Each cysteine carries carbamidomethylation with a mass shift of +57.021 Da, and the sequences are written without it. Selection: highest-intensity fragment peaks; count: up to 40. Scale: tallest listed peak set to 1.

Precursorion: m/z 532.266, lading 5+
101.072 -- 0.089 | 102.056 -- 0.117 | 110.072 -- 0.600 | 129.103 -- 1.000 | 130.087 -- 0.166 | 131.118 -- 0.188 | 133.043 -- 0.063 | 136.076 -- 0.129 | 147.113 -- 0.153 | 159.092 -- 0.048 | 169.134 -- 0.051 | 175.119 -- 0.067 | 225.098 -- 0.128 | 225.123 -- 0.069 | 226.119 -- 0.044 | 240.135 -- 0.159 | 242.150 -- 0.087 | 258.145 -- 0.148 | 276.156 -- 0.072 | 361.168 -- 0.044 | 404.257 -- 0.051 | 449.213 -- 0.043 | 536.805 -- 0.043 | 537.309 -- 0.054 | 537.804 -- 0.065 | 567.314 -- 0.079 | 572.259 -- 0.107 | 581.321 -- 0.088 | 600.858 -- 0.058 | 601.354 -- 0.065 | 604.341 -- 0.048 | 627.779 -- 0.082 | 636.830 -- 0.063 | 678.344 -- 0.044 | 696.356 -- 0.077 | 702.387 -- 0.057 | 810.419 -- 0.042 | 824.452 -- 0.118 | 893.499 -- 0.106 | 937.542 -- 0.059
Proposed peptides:
#1 LQDKQEHCSQLESHLKEYKEK - 99%
Elemental formula: C113H181N33O39S
Calculated mass: 2656.2915 Da
Organism: Homo sapiens
Observed mass: 2656.294 Da
Fragment matches: imm(Q) 101.07 | imm(E) 102.06 | imm(H) 110.07 | y1-H2O 129.10 | y1-NH3 130.09 | imm(C(cam)) 133.04 | imm(Y) 136.08 | y1 147.11 | internal SH 225.10 | b2-NH3 225.12 | b2 242.15 | y2-H2O 258.15 | y2 276.16 | y3 404.26 | y8++ 537.80 | y4 567.31 | y9++ 581.32 | b10++ 627.78 | y10-H2O++ 636.83 | y5-H2O 678.34 | y5 696.36 | y11++ 702.39 | y6 824.45 | y7 937.54

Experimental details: Source species: Homo sapiens. The sample: material: peripheral blood mononuclear cells; treatment: untreated control; extract: cytoplasmic proteins; method: LC-MS/MS, Q Exactive. Peptides were generated by digestion with trypsin. The fragmentation method was HCD.